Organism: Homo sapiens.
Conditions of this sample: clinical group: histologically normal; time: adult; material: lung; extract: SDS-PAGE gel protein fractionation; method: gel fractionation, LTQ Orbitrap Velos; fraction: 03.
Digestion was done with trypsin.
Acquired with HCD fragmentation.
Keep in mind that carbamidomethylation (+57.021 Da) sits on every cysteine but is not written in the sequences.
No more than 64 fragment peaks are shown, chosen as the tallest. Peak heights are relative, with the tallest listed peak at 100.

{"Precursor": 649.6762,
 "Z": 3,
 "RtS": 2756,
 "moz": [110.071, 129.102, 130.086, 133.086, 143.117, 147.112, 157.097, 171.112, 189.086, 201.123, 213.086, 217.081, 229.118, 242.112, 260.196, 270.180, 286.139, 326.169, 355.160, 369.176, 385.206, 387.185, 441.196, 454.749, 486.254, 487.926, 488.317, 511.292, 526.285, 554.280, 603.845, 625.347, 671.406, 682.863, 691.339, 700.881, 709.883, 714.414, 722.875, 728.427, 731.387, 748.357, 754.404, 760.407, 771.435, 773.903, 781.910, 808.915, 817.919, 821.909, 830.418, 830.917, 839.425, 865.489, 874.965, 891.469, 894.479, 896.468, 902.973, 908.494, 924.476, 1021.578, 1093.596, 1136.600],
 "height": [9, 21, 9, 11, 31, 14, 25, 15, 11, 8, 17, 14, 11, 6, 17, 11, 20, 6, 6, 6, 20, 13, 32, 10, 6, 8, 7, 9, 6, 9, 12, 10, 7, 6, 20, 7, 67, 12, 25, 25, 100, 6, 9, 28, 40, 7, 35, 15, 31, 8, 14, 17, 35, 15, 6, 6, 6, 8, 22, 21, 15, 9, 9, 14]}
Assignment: VGIDTPDIDIHGPEGK[+43.0058]LK
Confidence in the match: confident
Formula: C85H139N23O29
Theoretical neutral mass: 1946.0109 Da
Share of listed intensity explained: 70%
Observed mass: 1946.007 Da
Residues whose order the peaks leave open: P13-E14, G15-K16
Fragment ions: {"147.112": "y1", "260.196": "y2", "488.317": "y4", "714.414": "y6", "771.435": "y7", "908.494": "y8", "454.749": "y8^2", "1021.578": "y9", "511.292": "y9^2", "1136.600": "y10", "625.347": "y11^2", "682.863": "y12^2", "731.387": "y13^2", "781.910": "y14^2", "839.425": "y15^2", "924.476": "y17^2", "157.097": "b2", "270.180": "b3", "385.206": "b4", "486.254": "b5", "130.086": "y1-NH3", "754.404": "y7-NH3", "891.469": "y8-NH3", "722.875": "y13-NH3^2", "830.418": "y15-H2O^2", "830.917": "y15-NH3^2", "129.102": "a2", "143.117": "int(GI-CO)", "171.112": "int(GI)", "189.086": "int(DT-CO)", "201.123": "int(ID-CO)", "213.086": "int(PD)", "217.081": "int(DT)", "229.118": "int(ID)", "286.139": "int(GID)", "326.169": "int(PDI)", "387.185": "int(GIDT)", "441.196": "int(PDID)", "554.280": "int(PDIDI)", "691.339": "int(PDIDIH)", "110.071": "immonium H"}